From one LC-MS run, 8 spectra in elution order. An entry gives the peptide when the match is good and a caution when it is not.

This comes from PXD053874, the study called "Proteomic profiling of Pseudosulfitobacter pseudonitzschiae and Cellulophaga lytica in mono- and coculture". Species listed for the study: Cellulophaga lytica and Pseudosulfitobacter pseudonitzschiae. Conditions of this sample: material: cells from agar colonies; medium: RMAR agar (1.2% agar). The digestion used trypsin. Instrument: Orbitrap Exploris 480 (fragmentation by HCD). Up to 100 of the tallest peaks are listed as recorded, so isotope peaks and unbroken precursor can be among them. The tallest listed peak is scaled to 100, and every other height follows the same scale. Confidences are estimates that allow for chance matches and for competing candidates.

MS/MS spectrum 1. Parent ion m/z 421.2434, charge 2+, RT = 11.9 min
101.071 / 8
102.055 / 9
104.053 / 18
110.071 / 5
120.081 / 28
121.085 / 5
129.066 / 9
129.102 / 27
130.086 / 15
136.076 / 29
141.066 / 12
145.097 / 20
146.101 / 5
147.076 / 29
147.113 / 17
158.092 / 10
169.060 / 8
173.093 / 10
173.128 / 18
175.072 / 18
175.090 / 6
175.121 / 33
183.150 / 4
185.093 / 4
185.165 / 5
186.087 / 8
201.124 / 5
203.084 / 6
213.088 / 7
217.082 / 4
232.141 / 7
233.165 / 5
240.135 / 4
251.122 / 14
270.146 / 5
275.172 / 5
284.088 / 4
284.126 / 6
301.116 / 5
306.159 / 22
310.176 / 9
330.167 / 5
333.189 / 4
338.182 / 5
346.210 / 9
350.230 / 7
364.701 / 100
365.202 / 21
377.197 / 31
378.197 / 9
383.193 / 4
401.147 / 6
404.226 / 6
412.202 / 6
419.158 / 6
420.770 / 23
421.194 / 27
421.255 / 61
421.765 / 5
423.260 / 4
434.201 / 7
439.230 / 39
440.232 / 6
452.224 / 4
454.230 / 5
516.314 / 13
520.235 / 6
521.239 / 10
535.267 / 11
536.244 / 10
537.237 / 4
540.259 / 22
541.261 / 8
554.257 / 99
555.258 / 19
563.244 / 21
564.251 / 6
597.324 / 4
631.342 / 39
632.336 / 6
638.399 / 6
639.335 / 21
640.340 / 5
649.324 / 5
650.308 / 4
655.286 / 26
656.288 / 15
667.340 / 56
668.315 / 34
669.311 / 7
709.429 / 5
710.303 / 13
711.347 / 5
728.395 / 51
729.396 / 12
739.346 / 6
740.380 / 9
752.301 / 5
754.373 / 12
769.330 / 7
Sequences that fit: {"IPDAVAQK": "confident, 99%"}
Interpreted peaks:
Q immonium 101.07
y1-H2O 129.10
y1-NH3 130.09
y1 147.11
a2 183.15
y2 275.17
int PDA 284.13
y3 346.21
y7++ 364.70
y7++ isotope 365.20
int PDAV 383.19
int PDAVA 454.23
y5 516.31
y6 631.34
y7 728.40
y7 isotope 729.40
Looks chimeric with: ANDYAMR (2+, m/z 420.69): y1 175.12, b2 186.09, b3 301.12, y2 306.16, y3 377.20, y4 540.26, y5 655.29, y6 769.33

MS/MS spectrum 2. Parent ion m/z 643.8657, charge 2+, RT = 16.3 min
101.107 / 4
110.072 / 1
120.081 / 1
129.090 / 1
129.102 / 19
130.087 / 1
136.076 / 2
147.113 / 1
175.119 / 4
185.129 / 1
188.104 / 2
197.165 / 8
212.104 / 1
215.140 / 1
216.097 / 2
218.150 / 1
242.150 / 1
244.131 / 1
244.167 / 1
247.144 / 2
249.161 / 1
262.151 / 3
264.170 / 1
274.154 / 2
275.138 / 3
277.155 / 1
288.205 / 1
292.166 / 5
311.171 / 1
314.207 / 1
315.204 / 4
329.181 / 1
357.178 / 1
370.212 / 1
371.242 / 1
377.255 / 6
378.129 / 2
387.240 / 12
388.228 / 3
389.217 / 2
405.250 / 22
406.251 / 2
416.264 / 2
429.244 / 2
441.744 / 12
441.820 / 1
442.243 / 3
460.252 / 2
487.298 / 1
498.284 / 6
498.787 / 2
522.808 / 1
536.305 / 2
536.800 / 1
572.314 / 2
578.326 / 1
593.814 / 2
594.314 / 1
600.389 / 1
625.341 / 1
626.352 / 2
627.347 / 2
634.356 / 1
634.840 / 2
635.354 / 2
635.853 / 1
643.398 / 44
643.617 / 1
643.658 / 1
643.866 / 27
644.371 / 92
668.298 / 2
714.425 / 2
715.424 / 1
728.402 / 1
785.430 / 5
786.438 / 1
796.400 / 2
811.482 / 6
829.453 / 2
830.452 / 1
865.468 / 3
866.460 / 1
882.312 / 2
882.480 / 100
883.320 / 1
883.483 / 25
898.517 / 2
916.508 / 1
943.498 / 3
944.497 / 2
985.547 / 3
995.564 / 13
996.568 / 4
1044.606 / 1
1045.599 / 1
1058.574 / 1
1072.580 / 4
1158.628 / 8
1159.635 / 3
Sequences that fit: {"KYIPGGVNSPVR": "confident, 99%"}
Interpreted peaks:
a1 101.11
Y immonium 136.08
y1 175.12
int PGG 212.10
int YI-CO 249.16
a2 264.17
b2-H2O 274.15
b2-NH3 275.14
int YI 277.16
b2 292.17
int PGGV 311.17
y3 371.24
a3 377.26
b3-H2O 387.24
b3 405.25
b3 isotope 406.25
y9++ 441.74
y9++ isotope 442.24
y10++ 498.28
y10++ isotope 498.79
y5 572.31
precursor-NH3++ 635.35
precursor-NH3++ isotope 635.85
precursor++ 643.87
y7 728.40
y8 785.43
y8 isotope 786.44
b8 829.45
b8 isotope 830.45
y9 882.48
y9 isotope 883.48
y10 995.56
y10 isotope 996.57
y11 1158.63
y11 isotope 1159.64

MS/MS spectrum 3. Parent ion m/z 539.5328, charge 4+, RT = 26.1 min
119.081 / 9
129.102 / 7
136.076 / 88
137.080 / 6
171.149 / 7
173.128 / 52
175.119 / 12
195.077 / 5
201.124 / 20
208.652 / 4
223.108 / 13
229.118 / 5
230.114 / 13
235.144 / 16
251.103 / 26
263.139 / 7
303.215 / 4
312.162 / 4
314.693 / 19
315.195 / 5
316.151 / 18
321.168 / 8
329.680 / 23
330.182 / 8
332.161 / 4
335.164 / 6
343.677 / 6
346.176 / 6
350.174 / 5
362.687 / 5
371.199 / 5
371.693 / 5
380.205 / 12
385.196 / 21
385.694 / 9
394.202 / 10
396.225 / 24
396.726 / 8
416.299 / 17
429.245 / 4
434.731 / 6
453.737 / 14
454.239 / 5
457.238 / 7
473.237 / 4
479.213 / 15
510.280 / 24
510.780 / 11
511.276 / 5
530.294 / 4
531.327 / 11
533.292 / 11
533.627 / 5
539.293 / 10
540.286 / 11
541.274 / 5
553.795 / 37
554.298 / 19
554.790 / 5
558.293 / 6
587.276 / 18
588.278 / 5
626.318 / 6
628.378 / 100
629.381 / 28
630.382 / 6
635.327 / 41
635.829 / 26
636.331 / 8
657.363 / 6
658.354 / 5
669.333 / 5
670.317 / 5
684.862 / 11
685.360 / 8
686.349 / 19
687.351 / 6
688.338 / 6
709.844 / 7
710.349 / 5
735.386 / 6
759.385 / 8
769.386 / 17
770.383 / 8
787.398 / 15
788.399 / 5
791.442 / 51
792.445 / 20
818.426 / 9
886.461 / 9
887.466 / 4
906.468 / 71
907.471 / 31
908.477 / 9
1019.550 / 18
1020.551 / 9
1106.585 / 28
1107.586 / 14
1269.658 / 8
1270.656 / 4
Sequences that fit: {"TQKDNVTVYSIDYPDLKR": "confident, 99%"}
Interpreted peaks:
Y immonium 136.08
Y immonium isotope 137.08
int VT-CO 173.13
y1 175.12
int VT 201.12
y3++ 208.65
int YS-CO 223.11
int ID 229.12
b2 230.11
int VY-CO 235.14
int YS 251.10
int VY 263.14
y2 303.22
y5++ 314.69
y5++ isotope 315.20
int SID 316.15
int VYS-H2O 332.16
b6-NH3++ 335.16
b6++ 343.68
int VYS 350.17
b7-H2O++ 385.20
b7-H2O++ isotope 385.69
b7++ 394.20
y6++ 396.23
y6++ isotope 396.73
y3 416.30
b8-H2O++ 434.73
y7++ 453.74
y7++ isotope 454.24
int KDNV 457.24
b4 473.24
int YSID 479.21
y8++ 510.28
y8++ isotope 510.78
y4 531.33
y9++ 553.80
y9++ isotope 554.30
b5 587.28
b5 isotope 588.28
y10-H2O++ 626.32
y5 628.38
y5 isotope 629.38
y5 2nd isotope 630.38
y10++ 635.33
y10++ isotope 635.83
y10++ 2nd isotope 636.33
a6 658.35
y11++ 684.86
y11++ isotope 685.36
b6 686.35
b6 isotope 687.35
y12++ 735.39
b7-H2O 769.39
b7-H2O isotope 770.38
b7 787.40
b7 isotope 788.40
y6 791.44
y6 isotope 792.45
b8 886.46
b8 isotope 887.47
y7 906.47
y7 isotope 907.47
y7 2nd isotope 908.48
y8 1019.55
y8 isotope 1020.55
y9 1106.59
y9 isotope 1107.59
y10 1269.66
y10 isotope 1270.66

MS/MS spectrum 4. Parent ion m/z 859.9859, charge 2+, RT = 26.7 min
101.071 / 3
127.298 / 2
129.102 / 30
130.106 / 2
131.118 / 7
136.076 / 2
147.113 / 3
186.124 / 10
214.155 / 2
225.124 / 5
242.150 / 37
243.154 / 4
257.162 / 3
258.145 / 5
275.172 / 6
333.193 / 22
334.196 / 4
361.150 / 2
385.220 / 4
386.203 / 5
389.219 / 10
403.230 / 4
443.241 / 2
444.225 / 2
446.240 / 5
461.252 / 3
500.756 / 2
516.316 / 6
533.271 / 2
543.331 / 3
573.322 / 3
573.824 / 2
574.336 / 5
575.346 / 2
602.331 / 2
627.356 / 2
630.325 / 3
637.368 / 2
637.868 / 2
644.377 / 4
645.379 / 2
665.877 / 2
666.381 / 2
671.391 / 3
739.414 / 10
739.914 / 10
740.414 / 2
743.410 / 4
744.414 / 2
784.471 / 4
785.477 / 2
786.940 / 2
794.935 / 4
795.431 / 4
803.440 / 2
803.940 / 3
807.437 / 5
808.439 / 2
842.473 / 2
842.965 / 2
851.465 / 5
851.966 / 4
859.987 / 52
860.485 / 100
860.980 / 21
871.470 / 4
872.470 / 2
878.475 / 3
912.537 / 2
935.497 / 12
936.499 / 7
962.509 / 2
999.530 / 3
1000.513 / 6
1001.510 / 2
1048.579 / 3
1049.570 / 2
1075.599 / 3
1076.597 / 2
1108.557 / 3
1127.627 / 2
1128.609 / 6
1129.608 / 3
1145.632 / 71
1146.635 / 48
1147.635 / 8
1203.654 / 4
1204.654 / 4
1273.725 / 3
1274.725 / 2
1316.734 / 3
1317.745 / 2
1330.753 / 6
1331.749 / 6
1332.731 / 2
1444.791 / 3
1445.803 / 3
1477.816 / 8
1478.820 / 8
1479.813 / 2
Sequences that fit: {"IQFGKPIGAYQLQQK": "confident, 99%"}
Interpreted peaks:
Q immonium 101.07
y1-H2O 129.10
y1-H2O isotope 130.11
Y immonium 136.08
y1 147.11
int GK 186.12
a2 214.16
b2-NH3 225.12
b2 242.15
b2 isotope 243.15
y2-H2O 257.16
y2-NH3 258.15
y2 275.17
int FGK 333.19
int FGK isotope 334.20
y3-H2O 385.22
y3-NH3 386.20
b3 389.22
y3 403.23
b4 446.24
int QFGK 461.25
y4 516.32
int YQLQ 533.27
y10++ 573.32
y10++ isotope 573.82
b5 574.34
b11++ 602.33
int PIGAYQ 630.33
y11++ 637.37
y11++ isotope 637.87
y5 644.38
y5 isotope 645.38
y12++ 665.88
y12++ isotope 666.38
b6 671.39
y13++ 739.41
y13++ isotope 739.91
y13++ 2nd isotope 740.41
b7 784.47
b7 isotope 785.48
b14++ 786.94
y14-NH3++ 794.94
y14-NH3++ isotope 795.43
y14++ 803.44
y14++ isotope 803.94
y6 807.44
y6 isotope 808.44
precursor-NH3++ 851.47
precursor-NH3++ isotope 851.97
precursor++ 859.99
precursor++ isotope 860.49
precursor++ 2nd isotope 860.98
y7 878.48
b9 912.54
y8 935.50
y8 isotope 936.50
y9 1048.58
b10 1075.60
b10 isotope 1076.60
y10-NH3 1128.61
y10-NH3 isotope 1129.61
y10 1145.63
y10 isotope 1146.64
y10 2nd isotope 1147.64
b11 1203.65
b11 isotope 1204.65
y11 1273.73
y11 isotope 1274.73
b12 1316.73
b12 isotope 1317.75
y12 1330.75
y12 isotope 1331.75
b13 1444.79
b13 isotope 1445.80
y13 1477.82
y13 isotope 1478.82
y13 2nd isotope 1479.81

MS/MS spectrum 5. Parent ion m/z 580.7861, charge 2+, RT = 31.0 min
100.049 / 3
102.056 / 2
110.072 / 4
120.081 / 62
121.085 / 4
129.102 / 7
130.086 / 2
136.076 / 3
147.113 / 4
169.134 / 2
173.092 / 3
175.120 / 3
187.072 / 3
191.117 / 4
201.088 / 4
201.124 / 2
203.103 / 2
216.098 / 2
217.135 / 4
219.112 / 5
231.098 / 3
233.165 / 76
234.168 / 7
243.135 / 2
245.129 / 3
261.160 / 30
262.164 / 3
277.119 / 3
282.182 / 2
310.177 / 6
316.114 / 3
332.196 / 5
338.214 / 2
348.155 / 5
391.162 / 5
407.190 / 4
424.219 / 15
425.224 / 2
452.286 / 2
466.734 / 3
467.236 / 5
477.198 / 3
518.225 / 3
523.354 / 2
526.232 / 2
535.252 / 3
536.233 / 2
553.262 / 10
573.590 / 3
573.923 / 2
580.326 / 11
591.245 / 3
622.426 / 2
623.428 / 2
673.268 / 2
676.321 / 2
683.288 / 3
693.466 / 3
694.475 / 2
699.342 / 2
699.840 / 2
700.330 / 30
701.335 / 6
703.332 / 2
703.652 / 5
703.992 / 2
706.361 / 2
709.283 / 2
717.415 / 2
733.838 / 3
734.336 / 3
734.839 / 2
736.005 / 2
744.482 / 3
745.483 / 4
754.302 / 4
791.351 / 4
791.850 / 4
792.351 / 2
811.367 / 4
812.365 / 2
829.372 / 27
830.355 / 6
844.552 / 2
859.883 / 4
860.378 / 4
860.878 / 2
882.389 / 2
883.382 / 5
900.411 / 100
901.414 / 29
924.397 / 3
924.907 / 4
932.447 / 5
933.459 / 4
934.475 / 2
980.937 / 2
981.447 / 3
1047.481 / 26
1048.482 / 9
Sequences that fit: {"LFAEFENYK": "confident, 99%"}
Interpreted peaks:
E immonium 102.06
F immonium 120.08
F immonium isotope 121.09
y1-H2O 129.10
y1-NH3 130.09
Y immonium 136.08
y1 147.11
int AE-CO 173.09
int FA-CO 191.12
int AE 201.09
int FA 219.11
a2 233.17
a2 isotope 234.17
b2 261.16
b2 isotope 262.16
int EF 277.12
y2 310.18
b3 332.20
int FAE 348.16
int FEN 391.16
y3-NH3 407.19
y3 424.22
y3 isotope 425.22
int AEFE 477.20
y4-H2O 535.25
y4-NH3 536.23
y4 553.26
y5 700.33
y5 isotope 701.34
y6-H2O 811.37
y6-H2O isotope 812.37
y6 829.37
y7-NH3 883.38
y7 900.41
y7 isotope 901.41
y8 1047.48
y8 isotope 1048.48

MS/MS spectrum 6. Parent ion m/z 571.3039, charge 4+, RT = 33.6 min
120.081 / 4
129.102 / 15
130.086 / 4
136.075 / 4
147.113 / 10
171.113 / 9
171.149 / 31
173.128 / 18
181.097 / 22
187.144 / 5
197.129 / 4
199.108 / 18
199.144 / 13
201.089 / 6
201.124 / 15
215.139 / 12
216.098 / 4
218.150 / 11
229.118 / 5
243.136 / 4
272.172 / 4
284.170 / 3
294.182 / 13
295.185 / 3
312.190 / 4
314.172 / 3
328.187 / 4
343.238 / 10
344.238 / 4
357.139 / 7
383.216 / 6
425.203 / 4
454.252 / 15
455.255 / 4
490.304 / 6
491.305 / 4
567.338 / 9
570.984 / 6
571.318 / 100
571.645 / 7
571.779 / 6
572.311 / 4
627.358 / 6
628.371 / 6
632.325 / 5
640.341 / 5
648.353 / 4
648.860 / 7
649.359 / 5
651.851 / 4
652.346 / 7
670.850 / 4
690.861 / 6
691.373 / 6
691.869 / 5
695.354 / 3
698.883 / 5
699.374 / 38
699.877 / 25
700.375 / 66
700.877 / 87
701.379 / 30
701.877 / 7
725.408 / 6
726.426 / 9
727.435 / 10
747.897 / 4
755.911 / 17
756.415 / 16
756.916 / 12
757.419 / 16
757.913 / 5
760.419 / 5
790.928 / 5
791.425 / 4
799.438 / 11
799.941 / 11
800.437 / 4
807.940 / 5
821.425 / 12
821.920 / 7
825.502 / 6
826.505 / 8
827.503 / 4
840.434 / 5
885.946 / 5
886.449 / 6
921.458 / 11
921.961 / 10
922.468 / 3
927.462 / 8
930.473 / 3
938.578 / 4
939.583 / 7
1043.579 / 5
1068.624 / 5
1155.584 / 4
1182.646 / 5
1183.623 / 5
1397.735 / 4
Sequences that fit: {"VVELAEMLGGKDLSDSAIAHAR": "confident, 99%"}
Interpreted peaks:
a2 171.15
b2 199.14
y5++ 284.17
int ELA 314.17
b3 328.19
y3 383.22
y4 454.25
y4 isotope 455.26
y5 567.34
y19+++ 652.35
y13++ 670.85
y20+++ 695.35
y7 725.41
y15++ 755.91
y15++ isotope 756.42
y15++ 2nd isotope 756.92
y15++ 3rd isotope 757.42
y16++ 821.43
y16++ isotope 821.92
y8 840.43
y17++ 885.95
y17++ isotope 886.45
y18++ 921.46
y18++ isotope 921.96
y18++ 2nd isotope 922.47
y9 927.46
y11 1155.58

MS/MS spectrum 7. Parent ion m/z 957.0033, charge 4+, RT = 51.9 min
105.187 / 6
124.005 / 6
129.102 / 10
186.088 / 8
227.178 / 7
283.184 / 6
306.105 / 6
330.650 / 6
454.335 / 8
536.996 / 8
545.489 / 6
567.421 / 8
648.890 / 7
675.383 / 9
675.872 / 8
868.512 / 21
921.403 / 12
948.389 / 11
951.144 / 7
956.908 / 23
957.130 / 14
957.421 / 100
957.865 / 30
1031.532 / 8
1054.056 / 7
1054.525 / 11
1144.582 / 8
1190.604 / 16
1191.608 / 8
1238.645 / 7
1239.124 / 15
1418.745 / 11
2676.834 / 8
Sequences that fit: {"KVLLIDADPQANATSGLGIDVESVEVGTYELLEHTK": "tentative, 60%"}
Interpreted peaks:
y1-H2O 129.10
b4 454.34
b5 567.42
b13++ 675.38
b8 868.51
y21++ 1144.58
y10 1190.60
y10 isotope 1191.61

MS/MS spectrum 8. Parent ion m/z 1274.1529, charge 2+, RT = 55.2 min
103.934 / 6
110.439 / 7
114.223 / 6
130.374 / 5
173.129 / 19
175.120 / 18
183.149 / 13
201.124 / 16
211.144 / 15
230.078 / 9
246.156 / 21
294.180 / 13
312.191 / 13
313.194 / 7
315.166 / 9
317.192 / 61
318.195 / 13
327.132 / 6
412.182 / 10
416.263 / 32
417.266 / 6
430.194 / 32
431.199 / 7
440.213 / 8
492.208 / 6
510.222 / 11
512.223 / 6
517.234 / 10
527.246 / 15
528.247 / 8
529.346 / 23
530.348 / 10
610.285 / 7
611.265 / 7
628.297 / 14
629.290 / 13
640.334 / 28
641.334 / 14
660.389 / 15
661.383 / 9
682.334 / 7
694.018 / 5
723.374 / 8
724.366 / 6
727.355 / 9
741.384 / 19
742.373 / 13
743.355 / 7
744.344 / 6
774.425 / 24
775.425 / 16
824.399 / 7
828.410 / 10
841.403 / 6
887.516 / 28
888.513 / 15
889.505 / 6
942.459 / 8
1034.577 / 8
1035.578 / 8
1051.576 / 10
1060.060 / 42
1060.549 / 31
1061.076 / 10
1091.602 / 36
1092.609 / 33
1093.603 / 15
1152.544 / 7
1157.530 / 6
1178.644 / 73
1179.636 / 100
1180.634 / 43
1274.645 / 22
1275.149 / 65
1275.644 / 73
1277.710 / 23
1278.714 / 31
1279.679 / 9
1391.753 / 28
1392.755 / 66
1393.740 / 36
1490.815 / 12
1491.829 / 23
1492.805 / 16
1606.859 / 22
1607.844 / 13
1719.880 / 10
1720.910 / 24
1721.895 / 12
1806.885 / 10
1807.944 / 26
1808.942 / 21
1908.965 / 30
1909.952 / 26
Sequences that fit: {"SINDPITSNDVNVSGFLNMLVAAR": "confident, 99%"}
Interpreted peaks:
a2 173.13
y1 175.12
int PI-CO 183.15
b2 201.12
int PI 211.14
int ND 230.08
y2 246.16
int PIT-H2O 294.18
int PIT 312.19
b3 315.17
y3 317.19
y3 isotope 318.20
int NDP 327.13
b4-H2O 412.18
y4 416.26
y4 isotope 417.27
b4 430.19
b4 isotope 431.20
int INDP 440.21
b5-NH3 510.22
b5 527.25
b5 isotope 528.25
y5 529.35
y5 isotope 530.35
int PITSND 628.30
b6 640.33
b6 isotope 641.33
y6 660.39
b7-H2O 723.37
b7-NH3 724.37
b7 741.38
y7 774.43
y7 isotope 775.43
b8 828.41
y8 887.52
y8 isotope 888.51
b9 942.46
y9 1034.58
y9 isotope 1035.58
y10 1091.60
y10 isotope 1092.61
y10 2nd isotope 1093.60
y11 1178.64
y12 1277.71
y12 isotope 1278.71
y13 1391.75
y14 1490.82
y16 1719.88
y17 1806.89